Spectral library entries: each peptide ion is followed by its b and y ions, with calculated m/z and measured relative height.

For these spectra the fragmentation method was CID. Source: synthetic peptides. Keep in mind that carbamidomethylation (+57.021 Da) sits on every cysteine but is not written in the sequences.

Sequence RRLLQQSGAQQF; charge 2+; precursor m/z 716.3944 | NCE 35
294.14 12 y2
313.21 9 b2
398.25 7 b6(2+)
422.20 6 y3
426.29 8 b3
441.77 9 b7(2+)
470.28 15 b8(2+)
493.24 3 y4
505.80 23 b9(2+)
539.38 13 b4
550.26 4 y5
569.83 70 b10(2+)
633.85 100 b11(2+)
637.29 10 y6
638.34 2 y11(2+)
667.44 16 b5
765.35 3 y7
795.49 7 b6
882.53 2 b7
893.41 6 y8
939.55 7 b8
1006.50 2 y9
1010.59 8 b9
1119.58 7 y10
1138.64 2 b10
1266.70 1 b11
1275.68 16 y11

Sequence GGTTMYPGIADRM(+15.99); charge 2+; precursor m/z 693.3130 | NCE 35
216.10 1 b3
317.15 1 b4
322.15 2 y2
388.19 2 y7(2+)
437.18 4 y3
448.19 5 b5
469.72 3 y8(2+)
508.22 15 y4
535.24 3 y9(2+)
585.77 2 y10(2+)
610.79 2 b12(2+)
611.25 17 b6
621.30 2 y5
636.29 1 y11(2+)
678.32 3 y6
708.30 1 b7
765.32 1 b8
775.38 100 y7
878.41 10 b9
938.44 41 y8
949.44 3 b10
1064.47 1 b11
1069.48 6 y9
1170.53 1 y10
1220.57 2 b12

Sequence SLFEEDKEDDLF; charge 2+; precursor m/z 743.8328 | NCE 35
279.17 8 y2
348.19 4 b3
383.68 1 y6(2+)
394.20 2 y3
425.20 1 b7(2+)
441.20 1 y7(2+)
477.23 6 b4
489.72 1 b8(2+)
509.22 2 y4
547.24 3 b9(2+)
570.24 3 y9(2+)
604.75 49 b10(2+)
606.28 8 b5
638.27 11 y5
643.77 28 y10(2+)
661.29 100 b11(2+)
700.32 5 y11(2+)
721.30 17 b6
766.36 5 y6
849.40 6 b7
881.39 9 y7
978.44 5 b8
1010.43 9 y8
1093.47 7 b9
1139.47 8 y9
1208.50 45 b10
1286.54 6 y10
1321.58 24 b11

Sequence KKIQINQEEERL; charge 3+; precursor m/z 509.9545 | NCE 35
185.64 1 b3(2+)
209.13 1 y3(2+)
249.67 1 b4(2+)
257.20 3 b2
273.65 1 y4(2+)
288.20 14 y2
338.17 3 y5(2+)
363.24 8 b6(2+)
370.28 11 b3
417.25 42 y3
427.27 14 b7(2+)
459.22 21 y7(2+)
491.79 25 b8(2+)
515.76 7 y8(2+)
546.29 100 y4
556.31 13 b9(2+)
579.79 7 y9(2+)
611.42 27 b5
620.83 7 b10(2+)
636.33 10 y10(2+)
675.33 92 y5
698.88 5 b11(2+)
725.47 14 b6
803.39 39 y6
853.53 4 b7
917.43 12 y7
982.57 1 b8
1030.52 2 y8
1111.61 1 b9
1158.57 1 y9
1240.65 1 b10
1271.66 1 y10

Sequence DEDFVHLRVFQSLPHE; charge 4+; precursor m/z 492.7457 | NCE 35
143.06 1 y2(2+)
148.06 5 y1
191.59 3 y3(2+)
245.08 55 b2
248.13 1 y4(2+)
285.12 8 y2
291.65 1 y5(2+)
338.17 2 b8(3+)
355.68 4 y6(2+)
360.10 8 b3
371.19 3 b9(3+)
371.53 3 y9(3+)
372.15 4 b6(2+)
382.17 100 y3
429.21 11 y7(2+)
454.91 34 y11(3+)
462.90 17 b11(3+)
495.26 1 y4
507.17 4 b4
529.60 3 b13(3+)
536.96 89 y13(3+)
556.80 8 y9(2+)
582.29 28 y5
606.24 6 b5
607.64 26 b15(3+)
613.34 24 y10(2+)
618.32 42 y15(3+)
629.81 19 b10(2+)
681.87 32 y11(2+)
693.84 8 b11(2+)
710.35 29 y6
731.40 11 y12(2+)
737.36 43 b12(2+)
743.30 2 b6
793.90 4 b13(2+)
804.94 1 y13(2+)
842.43 3 b14(2+)
856.38 1 b7
857.42 1 y7
862.45 1 y14(2+)
956.48 1 y8
1012.48 1 b8
1111.55 1 b9
1112.58 1 y9
1473.71 1 b12

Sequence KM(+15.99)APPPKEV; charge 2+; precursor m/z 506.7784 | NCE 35
247.13 6 y2
271.14 21 b5(2+)
276.14 12 b2
319.67 6 b6(2+)
333.69 6 y6(2+)
347.17 20 b3
369.21 1 y7(2+)
375.22 12 y3
383.72 19 b7(2+)
442.73 27 y8(2+)
444.23 14 b4
448.24 100 b8(2+)
472.28 17 y4
541.28 14 b5
569.33 18 y5
638.33 7 b6
666.38 81 y6
737.42 43 y7
766.43 46 b7
884.45 47 y8

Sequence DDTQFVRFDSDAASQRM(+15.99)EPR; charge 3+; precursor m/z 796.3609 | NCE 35
231.06 1 b2
272.17 40 y2
274.63 1 y4(2+)
332.11 1 b3
401.21 1 y3
416.71 1 y6(2+)
460.17 1 b4
460.22 1 y7(2+)
495.74 1 y8(2+)
505.24 1 b8(2+)
531.26 31 y9(2+)
548.25 1 y4
588.77 1 y10(2+)
606.27 1 b10(2+)
607.24 2 b5
632.29 14 y11(2+)
663.78 1 b11(2+)
689.80 2 y12(2+)
704.35 1 y5
706.30 1 b6
734.82 1 b13(2+)
763.34 4 y13(2+)
778.34 1 b14(2+)
832.41 1 y6
841.39 1 y14(2+)
842.37 1 b15(2+)
862.41 2 b7
890.92 1 y15(2+)
919.44 1 y7
920.42 4 b16(2+)
964.46 1 y16(2+)
990.48 1 y8
993.93 3 b17(2+)
1009.47 2 b8
1058.46 100 b18(2+)
1061.52 1 y9
1106.98 2 b19(2+)
1124.50 16 b9
1136.52 1 y19(2+)
1176.54 1 y10
1211.53 2 b10
1263.57 1 y11
1326.56 26 b11
1397.60 1 b12
1468.63 1 b13
1555.67 1 b14
1681.77 1 y14